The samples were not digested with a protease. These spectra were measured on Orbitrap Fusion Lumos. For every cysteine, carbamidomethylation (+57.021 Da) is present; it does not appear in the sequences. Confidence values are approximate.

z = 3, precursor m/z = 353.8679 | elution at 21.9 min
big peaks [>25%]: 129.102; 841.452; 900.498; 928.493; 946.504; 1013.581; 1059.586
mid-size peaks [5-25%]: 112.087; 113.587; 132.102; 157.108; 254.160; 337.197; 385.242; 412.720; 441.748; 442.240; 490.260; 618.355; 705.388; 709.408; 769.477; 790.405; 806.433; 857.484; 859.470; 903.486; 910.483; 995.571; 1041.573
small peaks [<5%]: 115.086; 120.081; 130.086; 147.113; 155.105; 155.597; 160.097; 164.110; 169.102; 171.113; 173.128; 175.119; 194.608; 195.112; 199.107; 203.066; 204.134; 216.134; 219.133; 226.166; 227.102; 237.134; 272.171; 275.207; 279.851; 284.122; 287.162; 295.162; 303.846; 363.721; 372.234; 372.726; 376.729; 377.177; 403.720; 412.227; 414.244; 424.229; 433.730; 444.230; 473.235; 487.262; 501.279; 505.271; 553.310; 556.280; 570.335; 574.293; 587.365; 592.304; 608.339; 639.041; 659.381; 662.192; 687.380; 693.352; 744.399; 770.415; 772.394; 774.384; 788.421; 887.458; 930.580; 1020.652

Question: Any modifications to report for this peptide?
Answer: No, nothing to report.

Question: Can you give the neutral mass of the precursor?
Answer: Neutral mass = 3 × (m/z − 1.00728) = 1058.582 Da.

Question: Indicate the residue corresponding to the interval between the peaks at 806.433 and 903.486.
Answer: They sit 97.053 apart, and that matches proline (P) (residue mass 97.053).

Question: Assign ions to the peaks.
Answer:
y1 +L: 132.102
y2 +S: 219.133
y4 +RD: 490.260
y5 +K: 618.355
y6 +S: 705.388
y7 +T: 806.433
y7²⁺: 403.720
y8 +P: 903.486
b2 +RP: 254.160
b4 +TS: 442.240
b5 +K: 570.335
b6²⁺ +R: 363.721
b8 +DS: 928.493
y4-NH3: 473.235
y6-H2O: 687.380
y7-H2O: 788.421
b2-NH3: 237.134
b3-H2O: 337.197
b3-H2O²⁺: 169.102
b4-H2O: 424.229
b5-NH3: 553.310
b6-NH3: 709.408
b7-H2O²⁺: 412.227
b7-NH3²⁺: 412.720
b8-H2O: 910.483
a2: 226.166
a4: 414.244
a8: 900.498
precursor: 1059.586
int(SKR): 372.234
int(SKRD): 487.262
imm R-NH3: 112.087

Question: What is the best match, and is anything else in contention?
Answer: RPTSKRDSL
Probability: 99%
Next best: -